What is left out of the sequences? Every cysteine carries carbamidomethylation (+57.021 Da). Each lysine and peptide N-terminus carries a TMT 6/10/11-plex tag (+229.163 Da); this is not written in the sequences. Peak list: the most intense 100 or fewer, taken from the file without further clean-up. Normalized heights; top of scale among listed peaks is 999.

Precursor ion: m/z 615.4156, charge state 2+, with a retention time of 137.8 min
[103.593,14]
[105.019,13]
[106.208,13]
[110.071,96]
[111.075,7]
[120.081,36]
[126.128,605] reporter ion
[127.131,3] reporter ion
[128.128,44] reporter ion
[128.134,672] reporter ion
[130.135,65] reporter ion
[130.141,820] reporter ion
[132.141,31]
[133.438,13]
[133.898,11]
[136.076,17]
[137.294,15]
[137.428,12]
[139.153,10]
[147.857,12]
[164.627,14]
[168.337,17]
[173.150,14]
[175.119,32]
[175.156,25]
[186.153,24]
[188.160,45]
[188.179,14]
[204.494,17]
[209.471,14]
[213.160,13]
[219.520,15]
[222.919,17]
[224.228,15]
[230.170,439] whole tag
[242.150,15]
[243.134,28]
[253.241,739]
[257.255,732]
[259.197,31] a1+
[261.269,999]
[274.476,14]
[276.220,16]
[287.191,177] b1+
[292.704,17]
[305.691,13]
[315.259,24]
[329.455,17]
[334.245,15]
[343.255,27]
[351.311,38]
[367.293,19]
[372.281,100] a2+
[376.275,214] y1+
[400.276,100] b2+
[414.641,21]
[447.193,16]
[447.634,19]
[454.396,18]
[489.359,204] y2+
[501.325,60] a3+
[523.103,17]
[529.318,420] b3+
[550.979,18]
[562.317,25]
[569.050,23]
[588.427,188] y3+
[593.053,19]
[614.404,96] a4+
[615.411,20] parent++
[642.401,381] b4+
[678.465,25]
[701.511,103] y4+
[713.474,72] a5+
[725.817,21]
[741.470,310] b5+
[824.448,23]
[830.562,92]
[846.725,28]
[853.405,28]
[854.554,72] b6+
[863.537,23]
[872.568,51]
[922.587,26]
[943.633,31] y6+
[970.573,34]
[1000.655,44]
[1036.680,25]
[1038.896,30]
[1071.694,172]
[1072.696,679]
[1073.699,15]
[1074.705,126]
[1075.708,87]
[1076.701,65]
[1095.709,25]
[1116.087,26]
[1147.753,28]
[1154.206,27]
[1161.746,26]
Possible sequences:
* GIEIVLK 85%
* GIELVLK 15%
Modifications: only the fixed ones
Theoretical neutral mass: 1228.8161 Da
Error: +0.5 ppm
Matched intensity: 50%
Bond coverage: 6 of 6
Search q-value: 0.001
Observed mass: 1228.817 Da
Residues whose order the peaks leave open: none

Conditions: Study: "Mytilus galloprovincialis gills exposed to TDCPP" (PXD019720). Sampled organism(s): Mytilus galloprovincialis. Experimental condition: run type: fraction series; material: gills; mixed conditions: control, solvent control (acetone) and TDCPP 10 µg/L at 7 and 28 days; extract: high pH reversed-phase peptide fraction; fraction: fraction 6. enzyme=trypsin. Recorded on LTQ Orbitrap Elite.